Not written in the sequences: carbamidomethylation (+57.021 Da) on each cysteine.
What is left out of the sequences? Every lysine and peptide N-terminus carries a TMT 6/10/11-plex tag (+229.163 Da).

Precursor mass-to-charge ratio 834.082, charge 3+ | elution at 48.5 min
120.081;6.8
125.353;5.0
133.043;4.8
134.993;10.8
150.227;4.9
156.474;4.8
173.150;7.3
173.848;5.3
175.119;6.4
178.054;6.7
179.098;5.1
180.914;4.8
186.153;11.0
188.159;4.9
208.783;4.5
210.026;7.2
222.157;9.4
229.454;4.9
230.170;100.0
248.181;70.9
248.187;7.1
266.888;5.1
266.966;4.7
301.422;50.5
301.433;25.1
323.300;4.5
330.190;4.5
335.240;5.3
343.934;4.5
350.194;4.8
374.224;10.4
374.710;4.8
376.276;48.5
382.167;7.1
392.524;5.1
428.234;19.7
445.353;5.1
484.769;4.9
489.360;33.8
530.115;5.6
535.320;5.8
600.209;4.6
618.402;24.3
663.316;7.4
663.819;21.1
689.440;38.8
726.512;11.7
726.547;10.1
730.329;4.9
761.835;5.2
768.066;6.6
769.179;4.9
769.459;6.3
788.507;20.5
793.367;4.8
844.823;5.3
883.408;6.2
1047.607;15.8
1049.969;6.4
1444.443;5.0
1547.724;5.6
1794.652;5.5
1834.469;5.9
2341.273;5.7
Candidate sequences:
  M[+15.9949]DNSRDLNM[+15.9949]DCVVAEIK	90%
PTMs: oxidation on M1 and oxidation on M9; Chemical formula: C96[13C]8H176N26[15N]2O36S3; Calculated mass: 2499.2173 Da; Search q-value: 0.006; Observed mass: 2499.224 Da
Peak assignments:
mz,ion
376.276,y1
489.360,y2
618.402,y3
689.440,y4
788.507,y5
1047.607,y7
428.234,b2-CH4SO
133.043,imm(C(cam))
230.170,intact tag

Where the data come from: Species of origin: Mus musculus. The sample: run type: fraction series; material: hippocampus; time: 12 months of age; extract: RIPA-insoluble fraction (8 M urea, 2% SDS); tmt mix: wild type and N40K transgenic; fraction: 32. For digestion, trypsin was used. Acquisition details: instrument Q Exactive HF, fragmentation HCD.